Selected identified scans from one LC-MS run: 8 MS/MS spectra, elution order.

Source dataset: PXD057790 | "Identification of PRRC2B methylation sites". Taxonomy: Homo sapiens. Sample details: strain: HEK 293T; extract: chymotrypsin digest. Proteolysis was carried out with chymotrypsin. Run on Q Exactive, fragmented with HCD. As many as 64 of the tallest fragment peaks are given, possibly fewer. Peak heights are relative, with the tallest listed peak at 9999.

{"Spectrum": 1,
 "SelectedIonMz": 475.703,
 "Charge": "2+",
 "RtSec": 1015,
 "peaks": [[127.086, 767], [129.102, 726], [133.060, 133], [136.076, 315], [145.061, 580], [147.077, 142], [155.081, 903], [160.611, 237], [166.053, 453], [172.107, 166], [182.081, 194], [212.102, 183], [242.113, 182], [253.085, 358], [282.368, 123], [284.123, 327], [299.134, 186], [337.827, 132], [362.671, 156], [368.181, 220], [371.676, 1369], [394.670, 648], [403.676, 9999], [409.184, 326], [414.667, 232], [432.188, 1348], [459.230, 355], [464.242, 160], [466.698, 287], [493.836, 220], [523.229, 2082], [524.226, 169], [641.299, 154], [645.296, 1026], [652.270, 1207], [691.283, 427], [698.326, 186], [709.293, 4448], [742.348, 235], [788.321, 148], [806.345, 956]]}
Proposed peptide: SGPGENRSM(ox), 0.99
Protein: RNA-binding protein EWS (EWSR1, Q01844) | Location: 286-294
Explained peaks:
127.086  int(GP-CO)
145.061  b2
155.081  int(GP)
166.053  y1
212.102  int(GPG)
242.113  b3
253.085  y2
284.123  int(PGE)
299.134  b4
371.676  y7-CH4SO(2+)
394.670  y7-H2O(2+)
403.676  y7(2+)
409.184  y3
432.188  y8(2+)
459.230  y4-CH4SO
466.698  parent-H2O(2+)
523.229  y4
641.299  int(PGENRS)
645.296  y6-CH4SO
652.270  y5
691.283  y6-H2O
698.326  b7
709.293  y6
742.348  y7-CH4SO
806.345  y7

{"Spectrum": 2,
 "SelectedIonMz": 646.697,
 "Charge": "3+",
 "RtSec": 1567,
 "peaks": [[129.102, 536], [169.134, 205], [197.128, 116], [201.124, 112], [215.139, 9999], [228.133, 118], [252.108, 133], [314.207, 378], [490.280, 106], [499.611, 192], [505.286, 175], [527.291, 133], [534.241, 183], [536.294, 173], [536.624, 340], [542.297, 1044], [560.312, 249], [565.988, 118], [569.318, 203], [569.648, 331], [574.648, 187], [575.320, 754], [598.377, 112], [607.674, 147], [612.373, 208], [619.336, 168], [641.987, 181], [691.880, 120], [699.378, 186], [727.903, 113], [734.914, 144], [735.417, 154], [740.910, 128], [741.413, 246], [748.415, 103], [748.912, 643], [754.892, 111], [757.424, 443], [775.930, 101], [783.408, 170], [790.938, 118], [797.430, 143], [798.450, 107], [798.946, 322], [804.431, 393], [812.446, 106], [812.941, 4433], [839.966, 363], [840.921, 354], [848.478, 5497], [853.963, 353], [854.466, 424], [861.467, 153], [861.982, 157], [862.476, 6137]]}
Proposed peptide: LEEERRKKEQAVQVPV, 0.90
Protein: Protein PRRC2B (PRRC2B, Q5JSZ5) | Location: 1574-1589
Explained peaks:
197.128  y2-H2O
215.139  y2
228.133  int(VQ)
314.207  y3
490.280  y9-H2O(2+)
565.988  y14(3+)
612.373  y6
699.378  b11(2+)
748.912  b12(2+)
804.431  b13-NH3(2+)
812.941  b13(2+)
839.966  y14-NH3(2+)
848.478  y14(2+)
853.963  b14-NH3(2+)
854.466  b14-NH3(2+) iso1
862.476  b14(2+)

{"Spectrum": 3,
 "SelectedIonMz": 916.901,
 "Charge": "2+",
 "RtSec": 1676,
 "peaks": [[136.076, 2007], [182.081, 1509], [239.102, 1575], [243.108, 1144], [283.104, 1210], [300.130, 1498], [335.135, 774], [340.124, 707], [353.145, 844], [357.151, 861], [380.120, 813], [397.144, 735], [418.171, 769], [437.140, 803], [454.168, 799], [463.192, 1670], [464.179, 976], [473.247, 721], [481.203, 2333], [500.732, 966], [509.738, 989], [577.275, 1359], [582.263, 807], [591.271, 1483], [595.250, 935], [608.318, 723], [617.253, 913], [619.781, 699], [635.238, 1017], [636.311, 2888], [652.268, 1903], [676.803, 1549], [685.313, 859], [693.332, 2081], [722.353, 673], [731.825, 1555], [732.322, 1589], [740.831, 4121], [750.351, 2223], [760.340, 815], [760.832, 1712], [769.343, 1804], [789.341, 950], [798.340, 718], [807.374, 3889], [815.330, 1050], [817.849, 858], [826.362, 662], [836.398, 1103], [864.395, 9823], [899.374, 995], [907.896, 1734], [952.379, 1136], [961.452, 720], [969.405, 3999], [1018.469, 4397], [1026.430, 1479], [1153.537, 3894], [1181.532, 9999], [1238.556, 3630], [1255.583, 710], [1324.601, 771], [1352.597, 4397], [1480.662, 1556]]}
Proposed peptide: SSR(me2)GGYGGGGPGYGNQGGGY, 0.85; or none of these, 0.15
Protein: Heterogeneous nuclear ribonucleoprotein A3 (HNRNPA3, P51991) | Location: 284-303
Explained peaks:
136.076  immonium Y
182.081  y1
239.102  y2
243.108  int(NQ)
300.130  int(GNQ)
335.135  y4-H2O
353.145  y4
357.151  int(GNQG)
463.192  int(YGNQ)
464.179  y5-NH3
473.247  b5
481.203  y5
500.732  b12-H2O(2+)
509.738  b12(2+)
582.263  b13-H2O(2+)
591.271  b13(2+)
595.250  y6
608.318  a6
619.781  b14(2+)
635.238  y7-NH3
636.311  b6
652.268  y7
676.803  b15(2+)
693.332  b7
722.353  a8
731.825  b16-H2O(2+)
732.322  b16-NH3(2+)
740.831  b16(2+)
750.351  b8
760.340  b17-H2O(2+)
760.832  b17-NH3(2+)
769.343  b17(2+)
789.341  b18-NH3(2+)
807.374  b9
815.330  y8
817.849  b19-NH3(2+)
826.362  b19(2+)
836.398  a10
864.395  b10
907.896  parent-H2O(2+)
952.379  y10-NH3
961.452  b11
969.405  y10
1018.469  b12
1026.430  y11
1153.537  a13
1181.532  b13
1238.556  b14
1324.601  a15
1352.597  b15
1480.662  b16

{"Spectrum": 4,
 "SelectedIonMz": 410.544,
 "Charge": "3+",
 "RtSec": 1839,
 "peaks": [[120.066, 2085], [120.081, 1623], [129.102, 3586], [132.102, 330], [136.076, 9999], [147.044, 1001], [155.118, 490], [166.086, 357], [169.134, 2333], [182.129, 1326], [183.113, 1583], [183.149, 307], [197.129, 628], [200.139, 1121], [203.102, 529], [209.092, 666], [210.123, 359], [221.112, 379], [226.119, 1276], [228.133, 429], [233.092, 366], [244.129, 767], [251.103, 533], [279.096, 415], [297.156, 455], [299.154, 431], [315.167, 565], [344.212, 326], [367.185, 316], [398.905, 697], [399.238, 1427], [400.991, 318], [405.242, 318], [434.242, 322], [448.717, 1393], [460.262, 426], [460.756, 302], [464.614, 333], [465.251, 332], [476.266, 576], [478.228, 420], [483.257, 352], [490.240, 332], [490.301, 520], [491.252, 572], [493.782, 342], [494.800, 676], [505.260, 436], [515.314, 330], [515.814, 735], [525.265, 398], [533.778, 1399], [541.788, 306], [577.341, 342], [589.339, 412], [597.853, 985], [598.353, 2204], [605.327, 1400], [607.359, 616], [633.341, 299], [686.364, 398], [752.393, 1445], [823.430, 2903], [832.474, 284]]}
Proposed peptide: YDKAFDRITT, 0.99
Protein: Eukaryotic translation initiation factor 3 subunit D (EIF3D, O15371) | Location: 202-211
Explained peaks:
120.066  y1
120.081  immonium F
136.076  immonium Y
200.139  int(KA)
203.102  y2-H2O
221.112  y2
244.129  int(DK)
251.103  a2
279.096  b2
315.167  int(DKA)
448.717  b7(2+)
476.266  y8(2+)
478.228  b4
490.240  int(AFDR)
490.301  y4
505.260  b8(2+)
525.265  y9-NH3(2+)
533.778  y9(2+)
605.327  y5
752.393  y6
823.430  y7

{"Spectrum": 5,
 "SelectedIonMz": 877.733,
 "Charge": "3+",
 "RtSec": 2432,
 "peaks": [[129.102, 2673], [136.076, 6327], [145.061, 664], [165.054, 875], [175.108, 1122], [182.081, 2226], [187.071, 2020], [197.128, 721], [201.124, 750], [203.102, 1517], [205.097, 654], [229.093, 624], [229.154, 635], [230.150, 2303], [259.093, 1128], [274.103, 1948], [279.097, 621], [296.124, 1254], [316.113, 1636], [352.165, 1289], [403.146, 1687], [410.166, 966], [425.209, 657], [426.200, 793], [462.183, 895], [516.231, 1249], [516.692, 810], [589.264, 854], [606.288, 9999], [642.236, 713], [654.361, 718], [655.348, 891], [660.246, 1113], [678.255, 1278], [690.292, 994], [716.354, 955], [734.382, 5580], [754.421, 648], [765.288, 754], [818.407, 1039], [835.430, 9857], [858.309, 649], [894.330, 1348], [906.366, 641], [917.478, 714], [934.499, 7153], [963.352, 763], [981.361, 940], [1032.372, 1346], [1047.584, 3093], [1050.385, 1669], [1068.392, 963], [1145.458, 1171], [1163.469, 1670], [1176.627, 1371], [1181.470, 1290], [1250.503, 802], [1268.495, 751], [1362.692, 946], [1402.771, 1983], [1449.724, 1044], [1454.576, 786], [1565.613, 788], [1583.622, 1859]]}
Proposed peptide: TTGSDSESESSLSGEELVTKPVGGNY picked at isotope +1, 0.90
Explained peaks:
136.076  immonium Y
145.061  int(GS)
175.108  a2
182.081  y1
187.071  int(GE)
197.128  int(PV)
201.124  int(SL)
203.102  b2
229.093  int(GGN)
230.150  int(TK)
259.093  int(EE)
274.103  int(SGE)
279.097  y2-NH3
296.124  y2
316.113  int(GEE)
403.146  int(SGEE)
410.166  y4
462.183  b5
589.264  y6-NH3
606.288  y6
660.246  b7-H2O
678.255  b7
716.354  y14-H2O(2+)
734.382  y7
765.288  b8
818.407  y8-NH3
835.430  y8
894.330  b9
917.478  y9-NH3
934.499  y9
963.352  b10-H2O
981.361  b10
1047.584  y10
1050.385  b11-H2O
1068.392  b11
1163.469  b12-H2O
1176.627  y11
1181.470  b12
1250.503  b13-H2O
1362.692  y13
1449.724  y14
1454.576  b15
1565.613  b16-H2O
1583.622  b16

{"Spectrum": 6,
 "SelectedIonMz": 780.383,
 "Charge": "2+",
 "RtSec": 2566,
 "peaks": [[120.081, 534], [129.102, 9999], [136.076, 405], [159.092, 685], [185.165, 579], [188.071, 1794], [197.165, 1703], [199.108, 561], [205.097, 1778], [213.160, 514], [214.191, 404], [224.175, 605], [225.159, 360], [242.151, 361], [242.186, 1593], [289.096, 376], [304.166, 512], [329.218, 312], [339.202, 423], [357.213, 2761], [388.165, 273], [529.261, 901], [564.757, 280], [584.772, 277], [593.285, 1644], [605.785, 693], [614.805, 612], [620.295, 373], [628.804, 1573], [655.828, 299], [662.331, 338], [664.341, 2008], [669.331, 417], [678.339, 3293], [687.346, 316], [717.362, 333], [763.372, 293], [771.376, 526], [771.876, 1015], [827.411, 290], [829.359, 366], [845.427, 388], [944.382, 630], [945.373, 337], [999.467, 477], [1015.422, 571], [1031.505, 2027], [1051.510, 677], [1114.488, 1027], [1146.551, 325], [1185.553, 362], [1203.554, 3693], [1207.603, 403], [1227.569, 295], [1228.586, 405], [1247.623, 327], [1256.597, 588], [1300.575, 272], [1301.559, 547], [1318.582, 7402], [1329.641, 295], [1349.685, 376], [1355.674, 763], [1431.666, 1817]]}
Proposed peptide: KIN(deam)GDWQRADAVW, 0.99
Protein: Leucine-rich PPR motif-containing protein, mitochondrial (LRPPRC, P42704) | Location: 966-978
Explained peaks:
159.092  immonium W
205.097  y1
214.191  a2
224.175  b2-H2O
225.159  b2-NH3
242.186  b2
304.166  y2
329.218  a3
339.202  b3-H2O
357.213  b3
529.261  b5
584.772  b10-NH3(2+)
593.285  b10(2+)
620.295  b11-NH3(2+)
628.804  b11(2+)
669.331  b12-H2O(2+)
678.339  b12(2+)
717.362  y6
771.376  parent-H2O(2+)
771.876  parent-NH3(2+)
827.411  y7-H2O
845.427  y7
1031.505  y8
1185.553  b10
1203.554  y10
1256.597  b11
1300.575  y11-H2O
1301.559  y11-NH3
1318.582  y11
1355.674  b12
1431.666  y12

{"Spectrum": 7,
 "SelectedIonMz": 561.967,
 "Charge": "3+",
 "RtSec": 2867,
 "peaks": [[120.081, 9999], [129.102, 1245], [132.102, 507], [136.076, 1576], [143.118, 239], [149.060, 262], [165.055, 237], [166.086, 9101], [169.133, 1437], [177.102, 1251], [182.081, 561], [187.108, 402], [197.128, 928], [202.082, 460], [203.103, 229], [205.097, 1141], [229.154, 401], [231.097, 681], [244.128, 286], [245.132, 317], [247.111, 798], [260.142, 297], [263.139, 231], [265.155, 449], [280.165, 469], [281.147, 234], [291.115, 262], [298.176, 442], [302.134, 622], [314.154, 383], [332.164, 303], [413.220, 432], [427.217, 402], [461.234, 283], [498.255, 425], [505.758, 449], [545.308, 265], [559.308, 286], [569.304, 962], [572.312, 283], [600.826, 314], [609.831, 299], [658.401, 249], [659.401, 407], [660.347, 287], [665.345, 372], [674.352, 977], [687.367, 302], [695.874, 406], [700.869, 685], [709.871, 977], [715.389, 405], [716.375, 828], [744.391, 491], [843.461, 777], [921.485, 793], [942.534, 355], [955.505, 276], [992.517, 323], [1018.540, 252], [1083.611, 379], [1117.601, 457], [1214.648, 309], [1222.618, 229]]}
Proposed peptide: GFMKTKDLPVTEAVF picked at isotope +1, 0.99
Protein: Leucine-rich PPR motif-containing protein, mitochondrial (LRPPRC, P42704) | Location: 221-235
Explained peaks:
120.081  immonium F
166.086  y1
169.133  int(PV-CO)
177.102  a2
197.128  int(PV)
203.103  int(TE-CO)
205.097  b2
231.097  int(TE)
244.128  int(KD)
260.142  int(MK)
265.155  y2
280.165  int(PVT-H2O)
298.176  int(PVT)
302.134  int(TEA)
427.217  int(PVTE)
498.255  int(PVTEA)
559.308  b10(2+)
600.826  b11-H2O(2+)
609.831  b11(2+)
665.345  y6
674.352  b12(2+)
700.869  b13-H2O(2+)
709.871  b13(2+)
744.391  y7-H2O
921.485  b8
1018.540  b9
1117.601  b10

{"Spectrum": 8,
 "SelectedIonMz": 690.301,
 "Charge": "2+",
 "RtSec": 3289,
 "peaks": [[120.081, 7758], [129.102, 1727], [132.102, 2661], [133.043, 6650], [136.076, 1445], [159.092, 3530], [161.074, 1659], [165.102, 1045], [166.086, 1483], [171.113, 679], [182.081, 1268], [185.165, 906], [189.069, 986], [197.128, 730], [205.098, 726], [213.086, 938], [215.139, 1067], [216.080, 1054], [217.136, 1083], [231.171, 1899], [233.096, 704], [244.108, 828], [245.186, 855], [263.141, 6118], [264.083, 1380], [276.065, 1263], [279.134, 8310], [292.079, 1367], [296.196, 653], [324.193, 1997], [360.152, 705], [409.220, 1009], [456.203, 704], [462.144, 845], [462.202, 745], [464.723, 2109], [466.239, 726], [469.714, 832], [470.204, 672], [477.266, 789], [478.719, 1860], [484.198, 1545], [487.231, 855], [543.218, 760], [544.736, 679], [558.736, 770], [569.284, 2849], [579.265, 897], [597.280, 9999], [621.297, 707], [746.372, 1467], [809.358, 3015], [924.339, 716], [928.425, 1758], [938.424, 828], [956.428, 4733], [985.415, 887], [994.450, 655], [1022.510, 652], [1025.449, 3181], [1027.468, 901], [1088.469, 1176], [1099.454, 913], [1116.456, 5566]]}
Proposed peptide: GMTGHLPDFC(cam)ML picked at isotope +1, 0.99
Protein: GTP-binding protein 1 (GTPBP1, O00178) | Location: 266-277
Explained peaks:
120.081  immonium F
132.102  y1
133.043  immonium C(cam)
161.074  a2
189.069  b2
205.098  int(MT-CO)
213.086  int(PD)
233.096  int(MT)
263.141  y2
264.083  int(C(cam)M-CO)
292.079  int(C(cam)M)
360.152  int(PDF)
409.220  int(TGHL)
456.203  a5
469.714  b9-H2O(2+)
478.719  b9(2+)
484.198  b5
558.736  b10(2+)
569.284  a6
579.265  b6-H2O
597.280  b6
809.358  b8
938.424  b9-H2O
956.428  b9
1088.469  a10
1116.456  b10